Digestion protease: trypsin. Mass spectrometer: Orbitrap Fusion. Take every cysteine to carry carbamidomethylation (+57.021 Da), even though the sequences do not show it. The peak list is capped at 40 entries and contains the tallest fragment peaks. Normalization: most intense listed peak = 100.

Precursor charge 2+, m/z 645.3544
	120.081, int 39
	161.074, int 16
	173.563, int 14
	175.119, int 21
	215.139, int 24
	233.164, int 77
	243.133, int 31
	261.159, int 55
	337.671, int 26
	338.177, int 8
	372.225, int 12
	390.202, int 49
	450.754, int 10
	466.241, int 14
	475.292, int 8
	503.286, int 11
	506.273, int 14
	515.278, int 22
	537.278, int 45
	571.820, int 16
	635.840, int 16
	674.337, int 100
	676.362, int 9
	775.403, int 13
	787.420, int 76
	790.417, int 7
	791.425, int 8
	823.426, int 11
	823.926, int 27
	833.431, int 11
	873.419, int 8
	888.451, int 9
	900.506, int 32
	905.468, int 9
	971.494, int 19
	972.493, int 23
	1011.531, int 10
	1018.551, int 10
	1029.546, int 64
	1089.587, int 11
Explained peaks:
m/z 120.081: imm. F
m/z 175.119: y1
m/z 215.139: int(LE-CO)
m/z 233.164: a2
m/z 243.133: int(LE)
m/z 261.159: b2
m/z 337.671: y5^2
m/z 390.202: b3
m/z 450.754: y7^2
m/z 466.241: y3
m/z 475.292: a4
m/z 503.286: b4
m/z 506.273: y8-H2O^2
m/z 515.278: y8^2
m/z 537.278: y4
m/z 571.820: y9^2
m/z 674.337: y5
m/z 787.420: y6
m/z 900.506: y7
m/z 1011.531: y8-H2O
m/z 1029.546: y8
Sequence: FLEILHAYQR - confident, 99%
Mods: none | Chemical formula: C61H92N16O15 | Calculated mass: 1288.6928 Da | Error: +1.1 ppm | Backbone bonds with an ion: 8 of 9 | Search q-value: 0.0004 | Residues the ladder does not order: Y8-Q9